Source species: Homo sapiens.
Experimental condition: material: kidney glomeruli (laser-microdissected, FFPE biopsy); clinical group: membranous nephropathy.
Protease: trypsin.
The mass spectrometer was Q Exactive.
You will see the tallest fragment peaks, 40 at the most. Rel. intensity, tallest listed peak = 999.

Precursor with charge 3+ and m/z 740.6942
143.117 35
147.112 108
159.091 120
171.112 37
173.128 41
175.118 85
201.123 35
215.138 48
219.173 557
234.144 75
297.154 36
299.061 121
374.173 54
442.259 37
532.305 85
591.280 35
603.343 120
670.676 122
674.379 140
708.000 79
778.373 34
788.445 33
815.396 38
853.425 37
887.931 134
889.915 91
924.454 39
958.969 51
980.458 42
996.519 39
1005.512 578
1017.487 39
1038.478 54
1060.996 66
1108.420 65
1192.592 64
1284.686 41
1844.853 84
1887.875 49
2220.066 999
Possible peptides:
  VSQMAQYFEPLTLAAVGAASK + a calcium ion in place of two protons (+37.947 Da) (site open): 0.40
Observed mass: 2219.061 Da
Assigned peaks:
147.112: y1
234.144: y2
297.154: b3-H2O
532.305: y6
603.343: y7
674.379: y8
887.931: y17²⁺
1017.487: y19²⁺
1060.996: y20²⁺
1844.853: b17
1887.875: y18-H2O
2220.066: precursor